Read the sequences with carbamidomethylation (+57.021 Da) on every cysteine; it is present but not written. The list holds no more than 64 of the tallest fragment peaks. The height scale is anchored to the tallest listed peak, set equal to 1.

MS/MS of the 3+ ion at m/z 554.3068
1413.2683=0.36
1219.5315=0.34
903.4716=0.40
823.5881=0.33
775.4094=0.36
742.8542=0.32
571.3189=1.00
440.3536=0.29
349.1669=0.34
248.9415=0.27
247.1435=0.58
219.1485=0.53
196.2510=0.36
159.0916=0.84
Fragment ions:
571.3189  y5
775.4094  y7
903.4716  y9
247.1435  b2
219.1485  a2
Interpretation: VFIPSTIGAFGPTTPR (good)
Chemical formula: C78H121N19O21 | Theoretical neutral mass: 1659.8984 Da | Mass error: +0.1 ppm | Matched intensity: 45% | Backbone bonds with an ion: 4 of 15 | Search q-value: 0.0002 | Precursor neutral mass: 1659.899 Da

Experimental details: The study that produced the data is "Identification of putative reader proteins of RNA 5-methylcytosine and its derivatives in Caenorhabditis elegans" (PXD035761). Species: Caenorhabditis elegans. Experimental condition: material: whole worm lysate, RNA bait pulldown; time: gravid adult; medium: NGM plates with E. coli HB101. Proteins were cut into peptides with trypsin. Note that the instrument was Q Exactive. Processing: isotope clusters collapsed and converted to charge 1; other peaks left as measured.